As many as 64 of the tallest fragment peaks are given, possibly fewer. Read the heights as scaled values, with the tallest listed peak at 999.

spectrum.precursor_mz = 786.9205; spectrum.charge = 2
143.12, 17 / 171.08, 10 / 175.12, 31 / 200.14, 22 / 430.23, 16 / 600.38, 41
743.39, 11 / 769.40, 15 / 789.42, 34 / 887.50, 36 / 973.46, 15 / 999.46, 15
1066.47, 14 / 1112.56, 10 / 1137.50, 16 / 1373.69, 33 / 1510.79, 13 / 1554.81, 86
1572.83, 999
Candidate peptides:
1. GK[+14.0157]TEQQTADQLLAR (prob. 0.40)
Identified fragments: {"y1": 175.12, "b2": 200.14, "b4": 430.23, "y5": 600.38, "y8": 887.50, "b9": 973.46, "y12": 1373.69, "precursor": 1572.83}

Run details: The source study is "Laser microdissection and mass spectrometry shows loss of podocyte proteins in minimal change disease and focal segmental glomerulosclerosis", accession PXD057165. The sample was sourced from Homo sapiens. FFPE kidney sections on PEN slides, deparaffinized; glomeruli laser-microdissected; proteins extracted by heating at 98°C in Tris/zwittergent, reduced with TCEP, alkylated with iodoacetamide, digested with trypsin/LysC; label-free LC-MS/MS on Q Exactive. Conditions of this sample: material: kidney glomeruli (laser-microdissected, FFPE biopsy); clinical group: primary focal segmental glomerulosclerosis. Peptides were generated by digestion with trypsin. The spectra were recorded on Q Exactive.